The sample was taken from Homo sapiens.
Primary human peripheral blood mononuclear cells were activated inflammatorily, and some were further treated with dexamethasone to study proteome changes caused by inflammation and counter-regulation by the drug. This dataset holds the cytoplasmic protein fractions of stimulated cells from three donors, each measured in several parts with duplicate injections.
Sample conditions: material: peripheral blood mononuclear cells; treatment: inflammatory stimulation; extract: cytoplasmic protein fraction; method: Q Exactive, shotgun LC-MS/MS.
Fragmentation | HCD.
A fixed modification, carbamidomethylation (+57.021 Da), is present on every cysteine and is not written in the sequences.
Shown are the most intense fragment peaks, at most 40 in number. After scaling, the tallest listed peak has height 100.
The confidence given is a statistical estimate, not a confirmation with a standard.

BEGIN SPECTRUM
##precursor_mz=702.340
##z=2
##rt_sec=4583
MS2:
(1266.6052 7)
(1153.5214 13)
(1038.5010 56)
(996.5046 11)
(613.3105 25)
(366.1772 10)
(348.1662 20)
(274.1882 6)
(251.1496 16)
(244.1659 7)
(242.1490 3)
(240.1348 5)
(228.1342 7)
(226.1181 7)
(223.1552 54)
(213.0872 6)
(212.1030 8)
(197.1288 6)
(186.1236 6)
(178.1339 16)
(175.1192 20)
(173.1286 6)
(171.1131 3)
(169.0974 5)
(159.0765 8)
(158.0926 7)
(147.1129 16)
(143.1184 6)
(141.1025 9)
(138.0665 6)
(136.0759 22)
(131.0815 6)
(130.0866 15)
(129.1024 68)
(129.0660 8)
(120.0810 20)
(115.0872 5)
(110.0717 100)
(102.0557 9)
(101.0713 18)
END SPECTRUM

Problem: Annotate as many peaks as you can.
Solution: 175.12 [y1+], 613.31 [y4+], 1038.50 [y8+], 1153.52 [y9+], 1266.61 [y10+], 251.15 [b2+], 366.18 [b3+], 158.09 [y1-NH3+], 348.17 [b3-H2O+], 223.16 [a2+], 212.10 [internal-PN], 213.09 [internal-DP], 101.07 [imm(Q)], 110.07 [imm(H)], 120.08 [imm(F)], 136.08 [imm(Y)]

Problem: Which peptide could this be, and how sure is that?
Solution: HIDPNVDYQFR - 99%

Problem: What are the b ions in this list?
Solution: b2 and b3.

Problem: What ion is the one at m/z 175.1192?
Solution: The peak at m/z 175.1192 is assigned to y1+, which represents the last residue (R), charge 1+.

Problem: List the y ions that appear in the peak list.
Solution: y1, y4, y8, y9 and y10.

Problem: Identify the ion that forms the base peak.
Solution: m/z 110.0717 is imm(H): the immonium ion of histidine.